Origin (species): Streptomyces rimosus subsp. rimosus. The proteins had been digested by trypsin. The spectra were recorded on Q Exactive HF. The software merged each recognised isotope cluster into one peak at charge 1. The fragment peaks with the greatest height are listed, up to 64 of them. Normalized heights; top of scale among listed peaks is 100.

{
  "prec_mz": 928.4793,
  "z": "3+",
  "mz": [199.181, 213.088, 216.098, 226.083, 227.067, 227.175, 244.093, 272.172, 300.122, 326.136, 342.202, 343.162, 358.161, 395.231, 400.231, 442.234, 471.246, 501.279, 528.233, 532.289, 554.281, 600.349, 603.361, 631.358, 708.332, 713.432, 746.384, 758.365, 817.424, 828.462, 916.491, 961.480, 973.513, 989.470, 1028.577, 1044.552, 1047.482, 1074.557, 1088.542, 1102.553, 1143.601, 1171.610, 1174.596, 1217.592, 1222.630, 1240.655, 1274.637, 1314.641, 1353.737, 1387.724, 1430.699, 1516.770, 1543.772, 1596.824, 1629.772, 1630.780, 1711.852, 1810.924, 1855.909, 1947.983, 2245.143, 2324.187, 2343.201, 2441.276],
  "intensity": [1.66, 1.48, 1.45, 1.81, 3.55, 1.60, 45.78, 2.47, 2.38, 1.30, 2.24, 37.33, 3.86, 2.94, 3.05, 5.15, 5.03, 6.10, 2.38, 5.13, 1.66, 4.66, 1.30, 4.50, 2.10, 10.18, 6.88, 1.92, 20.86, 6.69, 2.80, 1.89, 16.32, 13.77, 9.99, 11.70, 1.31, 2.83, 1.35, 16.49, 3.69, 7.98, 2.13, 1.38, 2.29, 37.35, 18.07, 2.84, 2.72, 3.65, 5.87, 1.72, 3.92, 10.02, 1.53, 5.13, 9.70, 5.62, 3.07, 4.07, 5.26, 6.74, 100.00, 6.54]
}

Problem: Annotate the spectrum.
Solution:
- y2 +PR, 272.172
- y4 +GA, 400.231
- y5 +T, 501.279
- y6 +V, 600.349
- y7 +L, 713.432
- y8 +D, 828.462
- y10 +SL, 1028.577
- y11 +D, 1143.601
- y12 +P, 1240.655
- y13 +I, 1353.737
- y16 +GGE, 1596.824
- y17 +D, 1711.852
- y18 +V, 1810.924
- y19 +H, 1947.983
- y21^2+ +TV, 1074.557
- y22 +P, 2245.143
- y23^2+ +P, 1171.610
- y24 +V, 2441.276
- b2 +DQ, 244.093
- b3 +V, 343.162
- b4 +V, 442.234
- b9, 973.513
- b14, 1430.699
- b15 +I, 1543.772
- y23-H2O, 2324.187
- b2-H2O, 226.083
- b2-NH3, 227.067
- b3-NH3, 326.136
- a2, 216.098
- int. PD, 213.088
- int. PDS, 300.122
- int. LDL, 342.202
- int. VPPT, 395.231
- int. PDSLD, 528.233
- int. PPTVH, 532.289
- int. PPTVHV, 631.358

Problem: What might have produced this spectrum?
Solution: DQVVPPTVHVDGGEIPDSLDLVTGAPR, probability 0.99

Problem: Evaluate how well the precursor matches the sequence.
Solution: m/z calculated: 928.4785. Resulting error: +0.8 ppm.

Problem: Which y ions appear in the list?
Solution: y2, y4, y5, y6, y7, y8, y10, y11, y12, y13, y16, y17, y18, y19, y21, y22, y23 and y24.